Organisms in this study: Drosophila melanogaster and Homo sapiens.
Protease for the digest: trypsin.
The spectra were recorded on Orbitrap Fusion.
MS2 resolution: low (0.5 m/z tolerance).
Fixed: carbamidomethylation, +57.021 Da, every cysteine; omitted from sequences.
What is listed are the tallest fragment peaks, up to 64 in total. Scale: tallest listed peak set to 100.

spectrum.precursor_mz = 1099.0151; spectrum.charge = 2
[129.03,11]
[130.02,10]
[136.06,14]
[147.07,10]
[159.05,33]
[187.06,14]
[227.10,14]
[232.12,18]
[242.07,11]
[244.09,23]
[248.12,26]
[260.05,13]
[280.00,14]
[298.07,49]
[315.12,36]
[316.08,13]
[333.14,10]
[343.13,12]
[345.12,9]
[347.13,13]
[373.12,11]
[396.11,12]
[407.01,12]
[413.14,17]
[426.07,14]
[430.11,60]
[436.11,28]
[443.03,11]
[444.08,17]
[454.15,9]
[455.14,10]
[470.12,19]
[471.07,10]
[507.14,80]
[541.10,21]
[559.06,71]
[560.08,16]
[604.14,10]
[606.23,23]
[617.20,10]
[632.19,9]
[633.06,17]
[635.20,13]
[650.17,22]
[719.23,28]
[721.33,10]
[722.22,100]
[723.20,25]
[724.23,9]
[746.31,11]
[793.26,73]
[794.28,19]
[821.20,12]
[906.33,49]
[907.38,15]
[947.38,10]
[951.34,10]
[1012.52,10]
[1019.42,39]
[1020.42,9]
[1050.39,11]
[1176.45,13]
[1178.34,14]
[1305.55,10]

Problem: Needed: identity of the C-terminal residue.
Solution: The residue is lysine (K).

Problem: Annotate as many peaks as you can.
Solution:
- y_1 +K, 147.07
- y_2 +T, 248.12
- y_3 +V, 347.13
- y_4 +C, 507.14
- y_5 +Q, 635.20
- y_6 +S, 722.22
- y_7 +A, 793.26
- y_8 +L, 906.33
- y_9 +L, 1019.42
- b_3 +(ac)-SWQ, 444.08
- b_4 +D, 559.06
- b_6 +YV, 821.20
- b_8 +DN, 1050.39
- b_9 +Q, 1178.34
- y_1-H2O, 129.03
- y_5-H2O, 617.20
- b_2-H2O, 298.07
- b_3-H2O, 426.07
- b_4-H2O, 541.10
- immonium Y, 136.06
- immonium W, 159.05
- b_4 iso1, 560.08
- y_6 iso1, 723.20
- y_7 iso1, 794.28
- y_8 iso1, 907.38
- y_9 iso1, 1020.42

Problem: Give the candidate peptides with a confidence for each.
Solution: (ac)-SWQDYVDNQLLASQCVTK
Certainty: 99%
Competing matches: none in contention

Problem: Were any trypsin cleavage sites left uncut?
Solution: Zero missed sites.

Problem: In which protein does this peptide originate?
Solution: Profilin (chic, P25843, Drosophila melanogaster), residues 2 to 19.